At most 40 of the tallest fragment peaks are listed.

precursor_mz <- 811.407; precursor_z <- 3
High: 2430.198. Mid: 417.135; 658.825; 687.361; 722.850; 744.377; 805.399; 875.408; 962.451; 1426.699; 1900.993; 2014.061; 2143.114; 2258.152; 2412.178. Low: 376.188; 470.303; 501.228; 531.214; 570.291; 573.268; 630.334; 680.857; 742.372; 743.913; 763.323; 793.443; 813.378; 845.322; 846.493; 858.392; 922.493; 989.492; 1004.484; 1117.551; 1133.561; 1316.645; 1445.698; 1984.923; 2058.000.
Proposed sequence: DLFSNGQLIQPSGLSMGGC[+57.0215]PVVR - fairly high
PTMs: carbamidomethylation on C19; Backbone bonds with an ion: 9 of 22; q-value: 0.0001; Observed mass: 2431.199 Da; Residues whose order the peaks leave open: D1-F3, S4-I9, P11-L14, P20-R23
Assignments:
470.30 y4+
630.33 y5+
687.36 y6+
744.38 y7+
875.41 y8+
962.45 y9+
1316.65 y13+
658.83 y13++
722.85 y14++
376.19 b3+
1426.70 y14-H2O+
858.39 b8-NH3+
805.40 parent-H2O+++
573.27 internal PSGLSM

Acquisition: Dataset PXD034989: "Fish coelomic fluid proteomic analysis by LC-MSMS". Enzyme: trypsin. Source instrument: timsTOF Pro.